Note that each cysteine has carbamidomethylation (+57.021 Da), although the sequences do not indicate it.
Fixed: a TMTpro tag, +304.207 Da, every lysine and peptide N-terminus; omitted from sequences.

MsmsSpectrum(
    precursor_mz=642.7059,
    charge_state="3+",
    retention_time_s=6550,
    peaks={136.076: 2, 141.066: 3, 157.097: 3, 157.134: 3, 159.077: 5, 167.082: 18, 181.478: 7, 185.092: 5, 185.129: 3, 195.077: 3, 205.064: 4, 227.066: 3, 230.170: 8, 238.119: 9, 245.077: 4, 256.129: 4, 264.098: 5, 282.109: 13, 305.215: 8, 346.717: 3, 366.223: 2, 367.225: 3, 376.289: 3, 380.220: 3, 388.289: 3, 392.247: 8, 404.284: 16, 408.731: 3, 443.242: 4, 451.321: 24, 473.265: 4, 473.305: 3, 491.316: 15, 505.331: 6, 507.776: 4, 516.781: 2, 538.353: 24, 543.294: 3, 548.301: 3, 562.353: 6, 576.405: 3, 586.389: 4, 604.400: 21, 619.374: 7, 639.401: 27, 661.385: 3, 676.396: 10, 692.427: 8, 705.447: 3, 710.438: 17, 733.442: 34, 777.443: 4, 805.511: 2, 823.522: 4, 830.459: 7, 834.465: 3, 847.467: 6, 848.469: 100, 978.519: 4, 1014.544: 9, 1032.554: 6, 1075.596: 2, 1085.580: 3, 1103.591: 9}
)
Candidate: VSLQ[Deamidated]DPSALATSK
Match confidence: 0.99
Lower-ranked matches: none close
Formula: C72[13C]14H146N16[15N]4O28; Error: -0.4 ppm; Matched intensity: 75%; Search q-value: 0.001; Residues the ladder does not order: P6-S7
Peaks accounted for: 451.321 -> y1 | 538.353 -> y2 | 639.401 -> y3 | 710.438 -> y4 | 823.522 -> y5 | 404.284 -> b1 | 491.316 -> b2 | 604.400 -> b3 | 733.442 -> b4 | 848.469 -> b5 | 1032.554 -> b7 | 1103.591 -> b8 | 692.427 -> y4-H2O | 346.717 -> y4-H2O++ | 805.511 -> y5-H2O | 473.305 -> b2-H2O | 586.389 -> b3-H2O | 830.459 -> b5-H2O | 1014.544 -> b7-H2O | 1085.580 -> b8-H2O | 376.289 -> a1 | 576.405 -> a3 | 705.447 -> a4 | 1075.596 -> a8 | 141.066 -> int. SA-H2O | 157.097 -> int. PS-CO | 157.134 -> int. AL-CO | 159.077 -> int. SA | 167.082 -> int. PS-H2O | 185.092 -> int. PS | 185.129 -> int. AL | 238.119 -> int. PSA-H2O | 245.077 -> int. Q[Deamidated]D | 256.129 -> int. PSA | 305.215 -> cleaved tag

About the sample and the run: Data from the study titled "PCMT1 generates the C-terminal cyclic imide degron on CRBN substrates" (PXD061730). Organisms in this study: Homo sapiens and Mus musculus. Conditions of this sample: run type: fraction series; material: hippocampus; tmt channels: wild type and Crbn knockout mice (4 each); fraction: 7. Peptides were generated by digestion with trypsin. The mass spectrometer used was Orbitrap Eclipse, with HCD as the fragmentation method.